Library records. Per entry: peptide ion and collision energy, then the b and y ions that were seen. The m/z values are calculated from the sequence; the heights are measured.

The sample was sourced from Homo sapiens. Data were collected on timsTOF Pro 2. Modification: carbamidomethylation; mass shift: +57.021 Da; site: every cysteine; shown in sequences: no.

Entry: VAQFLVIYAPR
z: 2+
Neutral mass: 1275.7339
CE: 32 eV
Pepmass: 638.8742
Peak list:
299.1714 [1000] [b(3)]
343.2088 [652] [y(3)]
506.2722 [511] [y(4)]
559.3239 [298] [b(5)]
619.3562 [582] [y(5)]
658.3923 [482] [b(6)]
718.4246 [943] [y(6)]
771.4763 [447] [b(7)]
831.5087 [560] [y(7)]
978.5771 [347] [y(8)]
1106.6357 [646] [y(9)]

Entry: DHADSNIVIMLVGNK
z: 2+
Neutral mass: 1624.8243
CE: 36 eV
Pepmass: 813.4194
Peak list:
253.0931 [991] [b(2)]
318.1772 [1000] [y(3)]
417.2456 [790] [y(4)]
439.1572 [535] [b(4)]
530.3297 [938] [y(5)]
640.2321 [649] [b(6)]
661.3702 [597] [y(6)]
753.3162 [368] [b(7)]
852.3846 [298] [b(8)]
965.4687 [351] [b(9)]
986.6067 [447] [y(9)]
1096.5092 [438] [b(10)]
1209.5933 [447] [b(11)]
1308.6616 [746] [b(12)]
1373.7457 [377] [y(13)]

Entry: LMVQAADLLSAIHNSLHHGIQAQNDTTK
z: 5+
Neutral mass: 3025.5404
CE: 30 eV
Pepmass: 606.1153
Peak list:
245.1318 [1000] [b(2)]
464.2351 [529] [y(4)]
472.2588 [327] [b(4)]
543.2960 [712] [b(5)]
578.2780 [575] [y(5)]
606.8020 [523] [y(11)++]
614.3331 [418] [b(6)]
706.3366 [359] [y(6)]
729.3600 [732] [b(7)]
777.3737 [248] [y(7)]
832.4109 [751] [y(15)++]
900.9404 [726] [y(16)++]
905.4323 [510] [y(8)]
957.4825 [536] [y(17)++]
1036.5171 [464] [y(19)++]
1075.5378 [59] [y(10)]
1093.0591 [503] [y(20)++]
1149.6011 [569] [y(21)++]

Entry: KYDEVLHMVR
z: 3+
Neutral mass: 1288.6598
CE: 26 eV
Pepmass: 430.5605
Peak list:
271.6470 [986] [y(4)++]
328.1891 [1000] [y(5)++]
405.2278 [584] [y(3)]
499.7580 [528] [y(8)++]
542.2867 [641] [y(4)]
558.2813 [338] [b(9)++]
635.3035 [774] [b(5)]
655.3708 [521] [y(5)]
748.3876 [549] [b(6)]
754.4393 [838] [y(6)]
883.4818 [246] [y(7)]
998.5088 [366] [y(8)]